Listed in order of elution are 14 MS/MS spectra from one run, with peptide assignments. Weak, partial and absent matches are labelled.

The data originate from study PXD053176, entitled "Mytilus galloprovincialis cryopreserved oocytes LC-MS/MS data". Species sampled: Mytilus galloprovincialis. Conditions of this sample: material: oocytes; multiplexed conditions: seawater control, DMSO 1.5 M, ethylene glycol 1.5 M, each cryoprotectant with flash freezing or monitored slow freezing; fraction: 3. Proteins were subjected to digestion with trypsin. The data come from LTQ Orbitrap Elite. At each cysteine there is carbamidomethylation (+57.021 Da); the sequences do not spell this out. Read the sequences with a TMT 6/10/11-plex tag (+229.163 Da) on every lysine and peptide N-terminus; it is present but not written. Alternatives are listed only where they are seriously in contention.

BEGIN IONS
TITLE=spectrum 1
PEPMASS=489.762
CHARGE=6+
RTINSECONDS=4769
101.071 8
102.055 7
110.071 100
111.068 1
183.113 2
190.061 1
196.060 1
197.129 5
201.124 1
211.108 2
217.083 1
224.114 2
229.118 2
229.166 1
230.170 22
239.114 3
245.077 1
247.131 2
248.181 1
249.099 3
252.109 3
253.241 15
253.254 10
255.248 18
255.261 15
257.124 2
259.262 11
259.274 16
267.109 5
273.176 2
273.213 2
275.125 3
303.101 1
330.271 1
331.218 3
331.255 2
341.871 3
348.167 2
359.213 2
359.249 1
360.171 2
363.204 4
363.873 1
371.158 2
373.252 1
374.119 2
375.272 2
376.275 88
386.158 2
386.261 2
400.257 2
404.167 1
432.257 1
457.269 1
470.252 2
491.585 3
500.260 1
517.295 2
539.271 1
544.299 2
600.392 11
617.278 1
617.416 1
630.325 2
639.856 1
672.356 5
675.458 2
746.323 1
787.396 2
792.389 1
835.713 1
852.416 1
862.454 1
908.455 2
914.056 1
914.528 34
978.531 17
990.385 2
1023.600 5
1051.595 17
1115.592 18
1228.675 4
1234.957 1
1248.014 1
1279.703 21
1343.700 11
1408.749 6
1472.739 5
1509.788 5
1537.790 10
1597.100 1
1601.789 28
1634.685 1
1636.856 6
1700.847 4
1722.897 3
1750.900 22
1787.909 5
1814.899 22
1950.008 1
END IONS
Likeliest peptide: EM[Oxidation]KDHLDEEVNHHEVQIK - 99%
Order not fixed by the main ion series: M2-K3, H12-V15, Q16-I17
Interpreted peaks: 376.275: y1; 617.416: y3; 359.213: b1; 432.257: b3^2; 978.531: b4; 1115.592: b5; 1228.675: b6; 1343.700: b7; 672.356: b7^2; 1472.739: b8; 491.585: b8^3; 1601.789: b9; 1700.847: b10; 1814.899: b11; 359.249: y1-17; 600.392: y3-17; 914.528: b4-64; 1051.595: b5-64; 1279.703: b7-64; 1408.749: b8-64; 1537.790: b9-64; 792.389: b9-18^2; 1636.856: b10-64; 1750.900: b11-64; 331.218: a1; 201.124: internal-LD-28; 217.083: internal-DE-28; 224.114: internal-NH-28; 229.118: internal-LD; 239.114: internal-HE-28; 245.077: internal-DE; 247.131: internal-HH-28; 249.099: internal-HE-18; 252.109: internal-NH; 267.109: internal-HE; 275.125: internal-HH; 374.119: internal-DEE; 386.158: internal-HHE-18; 404.167: internal-HHE; 101.071: immonium Q; 102.055: immonium E; 110.071: immonium H; 230.170: intact tag

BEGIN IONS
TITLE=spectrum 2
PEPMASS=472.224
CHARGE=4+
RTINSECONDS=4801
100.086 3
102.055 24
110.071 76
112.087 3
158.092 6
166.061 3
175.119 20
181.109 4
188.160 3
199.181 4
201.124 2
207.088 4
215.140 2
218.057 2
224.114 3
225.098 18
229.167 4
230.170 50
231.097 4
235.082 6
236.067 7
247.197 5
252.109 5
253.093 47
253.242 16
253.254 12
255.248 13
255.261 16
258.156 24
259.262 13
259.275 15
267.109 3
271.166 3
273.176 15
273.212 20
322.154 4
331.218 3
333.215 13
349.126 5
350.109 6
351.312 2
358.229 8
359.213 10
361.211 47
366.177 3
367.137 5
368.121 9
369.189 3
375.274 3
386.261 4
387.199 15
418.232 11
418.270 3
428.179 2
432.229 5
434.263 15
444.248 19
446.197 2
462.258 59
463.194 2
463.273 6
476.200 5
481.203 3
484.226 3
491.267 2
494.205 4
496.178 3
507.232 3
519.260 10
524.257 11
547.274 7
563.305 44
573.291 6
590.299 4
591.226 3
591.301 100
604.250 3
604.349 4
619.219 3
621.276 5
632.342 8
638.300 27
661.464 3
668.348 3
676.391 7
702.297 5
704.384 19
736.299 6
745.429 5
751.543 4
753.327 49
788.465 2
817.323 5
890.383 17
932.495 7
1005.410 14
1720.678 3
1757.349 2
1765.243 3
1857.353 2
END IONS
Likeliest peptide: MTELLDHDNHEM[Oxidation]R - 99%
Order not fixed by the main ion series: L5-D6, N9-E11
Interpreted peaks: 175.119: y1; 322.154: y2; 702.297: y5; 817.323: y6; 361.211: b1; 462.258: b2; 591.301: b3; 704.384: b4; 932.495: b6; 158.092: y1-17; 258.156: y2-64; 387.199: y3-64; 524.257: y4-64; 638.300: y5-64; 753.327: y6-64; 890.383: y7-64; 1005.410: y8-64; 444.248: b2-18; 573.291: b3-18; 333.215: a1; 434.263: a2; 563.305: a3; 676.391: a4; 366.177: internal-LDH; 367.137: internal-HDN; 368.121: internal-DHD; 481.203: internal-LDHD; 496.178: internal-DNHE; 102.055: immonium E; 110.071: immonium H; 112.087: immonium R-17; 230.170: intact tag

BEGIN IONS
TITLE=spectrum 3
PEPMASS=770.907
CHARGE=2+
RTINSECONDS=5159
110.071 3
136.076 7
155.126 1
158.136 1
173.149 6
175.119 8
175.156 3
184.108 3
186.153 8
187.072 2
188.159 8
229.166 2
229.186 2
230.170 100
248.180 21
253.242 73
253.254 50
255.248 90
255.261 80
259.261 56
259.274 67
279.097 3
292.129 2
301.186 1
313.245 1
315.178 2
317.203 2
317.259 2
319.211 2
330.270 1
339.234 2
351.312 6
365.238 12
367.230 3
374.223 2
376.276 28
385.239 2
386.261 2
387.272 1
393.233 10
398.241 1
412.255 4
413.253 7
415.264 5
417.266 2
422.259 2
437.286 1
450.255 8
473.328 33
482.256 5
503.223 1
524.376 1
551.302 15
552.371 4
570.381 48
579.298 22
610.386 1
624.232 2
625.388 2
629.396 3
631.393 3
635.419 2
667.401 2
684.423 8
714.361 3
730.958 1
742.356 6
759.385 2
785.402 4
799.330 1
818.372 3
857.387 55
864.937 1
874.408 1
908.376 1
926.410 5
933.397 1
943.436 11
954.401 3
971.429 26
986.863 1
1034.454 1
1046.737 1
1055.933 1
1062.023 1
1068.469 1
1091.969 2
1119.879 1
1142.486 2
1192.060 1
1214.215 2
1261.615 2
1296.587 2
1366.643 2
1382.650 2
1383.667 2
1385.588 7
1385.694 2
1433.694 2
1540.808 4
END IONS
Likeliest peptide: YGEYDNPPK - 99%
Order not fixed by the main ion series: none
Interpreted peaks: 376.276: y1; 473.328: y2; 570.381: y3; 684.423: y4; 393.233: b1; 450.255: b2; 579.298: b3; 742.356: b4; 857.387: b5; 971.429: b6; 552.371: y3-18; 667.401: y4-17; 954.401: b6-17; 365.238: a1; 422.259: a2; 551.302: a3; 714.361: a4; 943.436: a6; 1540.808: precursor; 136.076: immonium Y; 230.170: intact tag

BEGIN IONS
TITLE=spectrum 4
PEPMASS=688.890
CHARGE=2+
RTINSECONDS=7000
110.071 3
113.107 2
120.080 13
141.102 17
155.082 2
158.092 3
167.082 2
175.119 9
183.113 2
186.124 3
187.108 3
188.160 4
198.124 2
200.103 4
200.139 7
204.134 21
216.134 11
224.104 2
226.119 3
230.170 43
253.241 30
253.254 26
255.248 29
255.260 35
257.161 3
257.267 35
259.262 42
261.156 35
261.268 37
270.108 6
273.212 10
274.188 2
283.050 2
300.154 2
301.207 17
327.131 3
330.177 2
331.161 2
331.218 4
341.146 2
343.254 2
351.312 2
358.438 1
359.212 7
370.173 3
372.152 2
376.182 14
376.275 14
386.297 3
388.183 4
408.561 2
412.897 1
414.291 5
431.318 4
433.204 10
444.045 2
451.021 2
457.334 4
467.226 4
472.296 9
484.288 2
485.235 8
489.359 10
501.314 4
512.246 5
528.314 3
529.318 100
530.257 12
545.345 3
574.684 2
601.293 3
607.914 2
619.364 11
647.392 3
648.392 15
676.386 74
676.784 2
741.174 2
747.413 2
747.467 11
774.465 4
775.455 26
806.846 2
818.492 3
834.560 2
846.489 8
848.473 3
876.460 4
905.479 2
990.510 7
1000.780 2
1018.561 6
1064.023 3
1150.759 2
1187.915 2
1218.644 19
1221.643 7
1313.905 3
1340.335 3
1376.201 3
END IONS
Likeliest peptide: ELFQENIVR - 90%
Order not fixed by the main ion series: none
Interpreted peaks: 175.119: y1; 274.188: y2; 501.314: y4; 905.479: y7; 1018.561: y8; 359.212: b1; 472.296: b2; 619.364: b3; 747.413: b4; 876.460: b5; 990.510: b6; 158.092: y1-17; 257.161: y2-17; 484.288: y4-17; 331.218: a1; 848.473: a5; 120.080: immonium F; 230.170: intact tag

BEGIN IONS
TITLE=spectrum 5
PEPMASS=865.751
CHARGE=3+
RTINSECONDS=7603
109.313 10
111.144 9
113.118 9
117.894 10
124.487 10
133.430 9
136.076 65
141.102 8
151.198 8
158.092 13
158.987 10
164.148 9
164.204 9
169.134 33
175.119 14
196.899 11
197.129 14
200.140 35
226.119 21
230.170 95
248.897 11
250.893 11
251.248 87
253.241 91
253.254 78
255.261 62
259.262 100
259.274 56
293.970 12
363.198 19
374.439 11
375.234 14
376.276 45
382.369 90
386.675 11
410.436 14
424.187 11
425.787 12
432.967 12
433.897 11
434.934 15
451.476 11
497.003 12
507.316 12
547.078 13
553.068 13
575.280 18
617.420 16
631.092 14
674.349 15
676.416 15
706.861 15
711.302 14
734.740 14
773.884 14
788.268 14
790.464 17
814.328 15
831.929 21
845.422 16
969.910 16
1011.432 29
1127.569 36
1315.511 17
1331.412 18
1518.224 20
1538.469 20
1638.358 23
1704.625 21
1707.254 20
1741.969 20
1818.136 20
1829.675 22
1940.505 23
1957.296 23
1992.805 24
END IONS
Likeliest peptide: IYLGNTEEM[Oxidation]GDPQVEVPDTSR - 90%
Order not fixed by the main ion series: I1-G4, T6-D11, P12-E15, P17-D18, T19-S20
Interpreted peaks: 175.119: y1; 363.198: y3; 575.280: y5; 674.349: y6; 1127.569: y10; 676.416: b4; 790.464: b5; 158.092: y1-17; 136.076: immonium Y; 230.170: intact tag

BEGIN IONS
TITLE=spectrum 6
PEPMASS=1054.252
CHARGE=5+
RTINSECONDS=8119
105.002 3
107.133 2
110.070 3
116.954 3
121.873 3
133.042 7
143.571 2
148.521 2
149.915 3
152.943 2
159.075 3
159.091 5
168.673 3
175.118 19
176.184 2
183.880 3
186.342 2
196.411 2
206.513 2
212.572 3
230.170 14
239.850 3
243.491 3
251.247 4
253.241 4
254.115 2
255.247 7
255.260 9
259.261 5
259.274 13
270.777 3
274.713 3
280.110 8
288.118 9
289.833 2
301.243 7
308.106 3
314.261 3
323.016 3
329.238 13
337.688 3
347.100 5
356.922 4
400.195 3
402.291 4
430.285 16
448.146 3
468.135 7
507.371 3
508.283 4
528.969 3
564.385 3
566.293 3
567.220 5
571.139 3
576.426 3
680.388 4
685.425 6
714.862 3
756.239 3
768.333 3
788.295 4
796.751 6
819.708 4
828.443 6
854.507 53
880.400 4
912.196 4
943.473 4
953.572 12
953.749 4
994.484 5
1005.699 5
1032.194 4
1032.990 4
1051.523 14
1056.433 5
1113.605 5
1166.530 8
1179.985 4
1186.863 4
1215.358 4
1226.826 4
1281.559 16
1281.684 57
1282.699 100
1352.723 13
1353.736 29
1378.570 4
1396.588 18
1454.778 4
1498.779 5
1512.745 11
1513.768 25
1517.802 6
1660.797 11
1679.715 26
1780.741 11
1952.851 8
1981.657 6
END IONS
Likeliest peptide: EFVCDGNPDCYDKSDELECNHENIGQWSPQESCDADGLYR - 60%
Interpreted peaks: 175.118: y1; 508.283: y4; 1056.433: y9; 880.400: b5; 1396.588: b19^2; 110.070: immonium H; 133.042: immonium C(cam); 159.091: immonium W; 230.170: intact tag

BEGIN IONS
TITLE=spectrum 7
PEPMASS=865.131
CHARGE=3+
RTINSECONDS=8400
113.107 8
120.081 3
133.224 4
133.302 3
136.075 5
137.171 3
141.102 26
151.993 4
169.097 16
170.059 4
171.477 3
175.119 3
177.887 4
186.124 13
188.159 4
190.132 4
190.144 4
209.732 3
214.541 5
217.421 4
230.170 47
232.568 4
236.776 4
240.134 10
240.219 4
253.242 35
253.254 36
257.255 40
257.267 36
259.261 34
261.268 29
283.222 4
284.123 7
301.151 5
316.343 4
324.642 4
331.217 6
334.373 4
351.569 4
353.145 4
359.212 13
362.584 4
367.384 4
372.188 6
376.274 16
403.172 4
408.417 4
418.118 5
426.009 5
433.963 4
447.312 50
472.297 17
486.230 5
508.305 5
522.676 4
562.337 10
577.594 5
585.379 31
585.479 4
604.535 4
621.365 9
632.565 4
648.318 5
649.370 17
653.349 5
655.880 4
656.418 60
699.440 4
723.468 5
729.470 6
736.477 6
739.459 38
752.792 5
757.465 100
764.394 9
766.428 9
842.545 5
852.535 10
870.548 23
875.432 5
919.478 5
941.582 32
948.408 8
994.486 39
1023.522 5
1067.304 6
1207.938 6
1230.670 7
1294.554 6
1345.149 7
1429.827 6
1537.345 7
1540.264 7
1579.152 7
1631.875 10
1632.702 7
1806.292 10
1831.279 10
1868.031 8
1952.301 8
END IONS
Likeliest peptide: unknown

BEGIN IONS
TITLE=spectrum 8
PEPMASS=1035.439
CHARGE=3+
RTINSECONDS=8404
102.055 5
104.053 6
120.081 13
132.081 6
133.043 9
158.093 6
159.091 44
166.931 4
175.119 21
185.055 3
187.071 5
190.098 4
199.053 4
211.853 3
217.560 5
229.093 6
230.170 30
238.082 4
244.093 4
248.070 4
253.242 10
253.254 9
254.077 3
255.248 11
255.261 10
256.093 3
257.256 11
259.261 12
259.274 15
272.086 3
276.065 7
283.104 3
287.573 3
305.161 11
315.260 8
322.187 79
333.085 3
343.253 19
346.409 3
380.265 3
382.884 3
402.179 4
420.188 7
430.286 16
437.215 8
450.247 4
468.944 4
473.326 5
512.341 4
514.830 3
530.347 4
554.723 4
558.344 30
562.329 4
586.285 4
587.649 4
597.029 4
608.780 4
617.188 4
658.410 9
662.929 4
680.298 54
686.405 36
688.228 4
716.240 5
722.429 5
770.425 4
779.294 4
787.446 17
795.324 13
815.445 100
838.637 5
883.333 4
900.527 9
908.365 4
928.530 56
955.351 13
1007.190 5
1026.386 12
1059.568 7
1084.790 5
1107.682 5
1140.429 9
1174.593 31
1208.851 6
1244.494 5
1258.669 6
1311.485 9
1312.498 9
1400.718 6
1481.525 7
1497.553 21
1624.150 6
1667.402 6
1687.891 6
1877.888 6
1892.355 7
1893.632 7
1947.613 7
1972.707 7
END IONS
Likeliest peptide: LSQQELMDCSWGEGNNACDGGEDFR - 99%
Order not fixed by the main ion series: C9-W11, G12-E13, G14-N15, G20-E22
Interpreted peaks: 175.119: y1; 322.187: y2; 437.215: y3; 680.298: y6; 795.324: y7; 955.351: y8; 1026.386: y9; 1140.429: y10; 1311.485: y12; 1497.553: y14; 343.253: b1; 430.286: b2; 558.344: b3; 686.405: b4; 815.445: b5; 928.530: b6; 1059.568: b7; 1174.593: b8; 158.093: y1-17; 305.161: y2-17; 420.188: y3-17; 315.260: a1; 530.347: a3; 658.410: a4; 787.446: a5; 900.527: a6; 187.071: internal-GE; 229.093: internal-NN; 244.093: internal-GEG; 248.070: internal-CS; 276.065: internal-DC; 333.085: internal-CDG; 102.055: immonium E; 104.053: immonium M; 120.081: immonium F; 133.043: immonium C(cam); 159.091: immonium W; 230.170: intact tag; 1312.498: y12 13C

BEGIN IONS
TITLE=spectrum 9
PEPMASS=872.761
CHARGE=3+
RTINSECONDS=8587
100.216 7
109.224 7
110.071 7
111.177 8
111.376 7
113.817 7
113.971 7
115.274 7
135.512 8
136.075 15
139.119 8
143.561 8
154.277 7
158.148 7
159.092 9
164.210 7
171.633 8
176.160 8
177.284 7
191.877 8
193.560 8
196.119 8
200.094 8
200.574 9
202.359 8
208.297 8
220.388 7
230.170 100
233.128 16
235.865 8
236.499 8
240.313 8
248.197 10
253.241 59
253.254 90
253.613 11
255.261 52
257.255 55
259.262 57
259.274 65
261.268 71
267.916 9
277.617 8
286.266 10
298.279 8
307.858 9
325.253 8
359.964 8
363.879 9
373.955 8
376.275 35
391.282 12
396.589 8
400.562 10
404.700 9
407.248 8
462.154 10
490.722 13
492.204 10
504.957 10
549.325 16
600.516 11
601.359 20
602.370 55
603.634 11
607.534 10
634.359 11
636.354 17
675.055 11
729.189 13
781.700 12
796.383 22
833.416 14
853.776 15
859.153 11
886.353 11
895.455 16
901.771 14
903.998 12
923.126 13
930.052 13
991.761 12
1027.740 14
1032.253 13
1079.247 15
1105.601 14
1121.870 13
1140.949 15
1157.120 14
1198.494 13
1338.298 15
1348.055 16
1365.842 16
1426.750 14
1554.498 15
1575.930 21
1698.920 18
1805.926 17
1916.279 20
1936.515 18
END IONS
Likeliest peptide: GYVSCVLGCPYEGDIDPEK - 55%
Interpreted peaks: 376.275: y1; 602.370: y3; 549.325: b3; 636.354: b4; 796.383: b5; 895.455: b6; 136.075: immonium Y; 230.170: intact tag

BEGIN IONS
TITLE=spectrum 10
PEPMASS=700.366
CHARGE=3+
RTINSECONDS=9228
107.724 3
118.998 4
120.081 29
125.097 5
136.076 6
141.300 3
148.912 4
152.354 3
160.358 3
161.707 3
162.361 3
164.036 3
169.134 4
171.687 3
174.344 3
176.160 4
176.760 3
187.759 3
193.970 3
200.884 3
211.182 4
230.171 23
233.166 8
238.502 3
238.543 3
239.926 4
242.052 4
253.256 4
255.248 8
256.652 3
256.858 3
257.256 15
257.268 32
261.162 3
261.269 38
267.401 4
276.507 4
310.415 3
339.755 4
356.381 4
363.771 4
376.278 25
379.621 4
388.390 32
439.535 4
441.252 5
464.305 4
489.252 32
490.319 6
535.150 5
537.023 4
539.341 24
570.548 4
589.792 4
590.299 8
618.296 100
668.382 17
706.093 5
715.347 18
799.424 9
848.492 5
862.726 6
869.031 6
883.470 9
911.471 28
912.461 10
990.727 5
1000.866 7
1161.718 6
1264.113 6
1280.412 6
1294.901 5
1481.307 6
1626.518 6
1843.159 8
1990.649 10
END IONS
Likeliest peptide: GSDEPPVFLEMEYK - 99%
Order not fixed by the main ion series: G1-D3, P6-V7, F8-E10
Interpreted peaks: 376.278: y1; 539.341: y2; 668.382: y3; 799.424: y4; 489.252: b3; 618.296: b4; 715.347: b5; 911.471: b7; 590.299: a4; 883.470: a7; 233.166: internal-FL-28; 261.162: internal-FL; 441.252: internal-PPVF; 120.081: immonium F; 136.076: immonium Y; 230.171: intact tag

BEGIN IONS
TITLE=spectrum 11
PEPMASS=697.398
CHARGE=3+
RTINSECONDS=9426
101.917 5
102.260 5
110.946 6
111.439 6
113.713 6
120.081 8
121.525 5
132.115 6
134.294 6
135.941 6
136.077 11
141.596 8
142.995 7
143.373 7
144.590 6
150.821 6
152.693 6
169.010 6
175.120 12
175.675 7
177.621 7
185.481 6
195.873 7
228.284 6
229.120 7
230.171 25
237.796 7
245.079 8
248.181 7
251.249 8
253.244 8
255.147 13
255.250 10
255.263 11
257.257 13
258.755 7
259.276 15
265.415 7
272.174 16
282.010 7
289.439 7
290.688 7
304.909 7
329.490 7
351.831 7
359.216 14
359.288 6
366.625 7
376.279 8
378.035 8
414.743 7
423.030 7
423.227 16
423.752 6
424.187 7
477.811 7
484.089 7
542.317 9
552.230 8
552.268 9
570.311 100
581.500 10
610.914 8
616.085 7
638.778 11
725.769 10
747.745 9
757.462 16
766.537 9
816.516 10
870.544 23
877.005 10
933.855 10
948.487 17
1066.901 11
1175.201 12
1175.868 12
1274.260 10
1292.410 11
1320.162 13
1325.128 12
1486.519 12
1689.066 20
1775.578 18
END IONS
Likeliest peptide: EPNPPIDEVITTGIIPR - 65%
Interpreted peaks: 175.120: y1; 272.174: y2; 757.462: y7; 870.544: y8; 359.216: b1; 570.311: b3; 255.147: y2-17; 542.317: a3; 423.227: internal-PPID; 552.268: internal-PPIDE; 230.171: intact tag

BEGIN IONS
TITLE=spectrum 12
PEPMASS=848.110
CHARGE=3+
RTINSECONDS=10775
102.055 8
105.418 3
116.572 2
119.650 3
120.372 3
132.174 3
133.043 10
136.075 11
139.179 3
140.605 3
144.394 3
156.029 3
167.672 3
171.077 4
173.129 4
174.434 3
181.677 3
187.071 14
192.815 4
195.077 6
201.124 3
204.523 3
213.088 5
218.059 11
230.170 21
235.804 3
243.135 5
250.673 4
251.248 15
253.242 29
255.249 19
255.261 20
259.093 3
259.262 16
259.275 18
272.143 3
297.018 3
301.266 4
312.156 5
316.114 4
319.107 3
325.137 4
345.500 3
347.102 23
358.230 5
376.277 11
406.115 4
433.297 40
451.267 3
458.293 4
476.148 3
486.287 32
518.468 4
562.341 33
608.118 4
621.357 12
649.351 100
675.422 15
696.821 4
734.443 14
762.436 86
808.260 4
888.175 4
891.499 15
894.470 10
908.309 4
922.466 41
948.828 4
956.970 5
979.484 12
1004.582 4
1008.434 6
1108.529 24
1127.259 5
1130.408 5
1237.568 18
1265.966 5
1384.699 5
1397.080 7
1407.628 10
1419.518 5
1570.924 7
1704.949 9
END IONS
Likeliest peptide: GAGAYICGEETSLIESLEGK - 99%
Order not fixed by the main ion series: G1-A2, G3-A4, T11-L13, E15-S16
Interpreted peaks: 376.277: y1; 433.297: y2; 562.341: y3; 675.422: y4; 891.499: y6; 1004.582: y7; 358.230: b2; 486.287: b4; 649.351: b5; 762.436: b6; 922.466: b7; 979.484: b8; 1108.529: b9; 1237.568: b10; 458.293: a4; 621.357: a5; 734.443: a6; 894.470: a7; 173.129: internal-SL-28; 187.071: internal-GE; 201.124: internal-SL; 218.059: internal-CG; 243.135: internal-IE; 259.093: internal-EE; 316.114: internal-GEE; 347.102: internal-CGE; 476.148: internal-CGEE; 102.055: immonium E; 133.043: immonium C(cam); 136.075: immonium Y; 230.170: intact tag

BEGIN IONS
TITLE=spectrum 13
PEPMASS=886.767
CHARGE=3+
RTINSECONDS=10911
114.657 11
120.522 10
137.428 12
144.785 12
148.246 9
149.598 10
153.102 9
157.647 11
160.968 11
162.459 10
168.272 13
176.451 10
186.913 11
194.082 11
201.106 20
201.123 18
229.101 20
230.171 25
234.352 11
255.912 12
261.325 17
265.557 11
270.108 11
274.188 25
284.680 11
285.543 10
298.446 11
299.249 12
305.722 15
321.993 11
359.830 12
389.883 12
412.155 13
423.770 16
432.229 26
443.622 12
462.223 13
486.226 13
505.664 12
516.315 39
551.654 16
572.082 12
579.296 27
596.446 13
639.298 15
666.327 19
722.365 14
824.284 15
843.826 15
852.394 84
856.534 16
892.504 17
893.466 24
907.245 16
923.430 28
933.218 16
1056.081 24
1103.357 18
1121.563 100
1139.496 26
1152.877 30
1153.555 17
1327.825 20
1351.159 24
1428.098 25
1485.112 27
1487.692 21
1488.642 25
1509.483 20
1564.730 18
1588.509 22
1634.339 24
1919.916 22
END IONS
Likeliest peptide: SDFSADATDIDAVPMVYDLEVR - 90%
Order not fixed by the main ion series: S1-D2, A5-D6, T8-D9, I10-V13, P14-M15, V16-D18, L19-E20, V21-R22
Interpreted peaks: 274.188: y2; 516.315: y4; 893.466: y7; 1121.563: y9; 432.229: b2; 579.296: b3; 666.327: b4; 852.394: b6; 923.430: b7; 1139.496: b9; 230.171: intact tag

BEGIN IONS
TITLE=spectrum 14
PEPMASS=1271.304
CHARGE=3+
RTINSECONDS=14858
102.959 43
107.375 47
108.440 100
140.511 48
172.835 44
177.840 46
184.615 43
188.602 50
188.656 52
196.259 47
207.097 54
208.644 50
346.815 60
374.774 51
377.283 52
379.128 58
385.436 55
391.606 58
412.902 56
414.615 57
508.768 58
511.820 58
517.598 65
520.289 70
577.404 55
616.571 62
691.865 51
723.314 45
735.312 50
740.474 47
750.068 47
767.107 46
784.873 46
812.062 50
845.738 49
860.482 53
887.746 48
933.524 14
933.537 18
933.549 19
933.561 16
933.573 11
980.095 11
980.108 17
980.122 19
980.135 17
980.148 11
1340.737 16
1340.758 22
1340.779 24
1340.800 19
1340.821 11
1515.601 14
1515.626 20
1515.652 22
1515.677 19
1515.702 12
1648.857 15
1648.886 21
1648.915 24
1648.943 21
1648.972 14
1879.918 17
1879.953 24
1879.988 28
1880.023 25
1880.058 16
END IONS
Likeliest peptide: no confident match